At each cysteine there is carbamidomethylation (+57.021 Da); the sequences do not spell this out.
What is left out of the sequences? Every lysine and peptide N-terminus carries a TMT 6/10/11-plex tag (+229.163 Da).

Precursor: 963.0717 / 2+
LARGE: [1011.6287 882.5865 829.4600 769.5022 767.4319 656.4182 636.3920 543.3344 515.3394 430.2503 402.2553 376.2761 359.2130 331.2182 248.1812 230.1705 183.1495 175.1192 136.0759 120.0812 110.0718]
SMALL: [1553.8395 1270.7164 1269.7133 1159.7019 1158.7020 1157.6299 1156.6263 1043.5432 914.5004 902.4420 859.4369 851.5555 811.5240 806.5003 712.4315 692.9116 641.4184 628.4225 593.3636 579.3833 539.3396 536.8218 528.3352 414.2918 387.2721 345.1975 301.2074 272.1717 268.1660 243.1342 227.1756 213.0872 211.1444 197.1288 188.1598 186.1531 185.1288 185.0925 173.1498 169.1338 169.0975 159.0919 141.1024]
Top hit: EALILLEFMPYK
Assignment confidence: confident
Mods: only the fixed ones; Calculated mass: 1924.1149 Da; Backbone bonds with an ion: 11 of 11; Source protein: Large ribosomal subunit protein uL22 (rplV, Q31L12); Species: Synechococcus elongatus; Order taken from the database: none
Marked peaks: {"imm. F": 120.0812, "imm. Y": 136.0759, "int AL": 185.1288, "int LI": 227.1756, "whole tag": 230.1705, "int LE": 243.1342, "a1": 331.2182, "b1": 359.2130, "y1": 376.2761, "a2": 402.2553, "b2": 430.2503, "a3": 515.3394, "y2": 539.3396, "b3": 543.3344, "a4": 628.4225, "y3": 636.3920, "b4": 656.4182, "y4": 767.4319, "b5": 769.5022, "b6": 882.5865, "y5": 914.5004, "b7": 1011.6287, "y6": 1043.5432, "y7": 1156.6263, "y7+i": 1157.6299, "b8": 1158.7020, "b8+i": 1159.7019, "y8": 1269.7133, "y8+i": 1270.7164}

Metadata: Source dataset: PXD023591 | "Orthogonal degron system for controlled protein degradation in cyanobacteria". Biological source: Synechococcus elongatus PCC 7942 = FACHB-805. Sample conditions: strain: PCC 7942; method: TMT labelling, nanoLC-MS/MS Q Exactive HF-X, HCD DDA; mixed conditions: uninduced, 2 h induced, 4 h induced degron system (3 replicates each). Proteolysis was carried out with trypsin.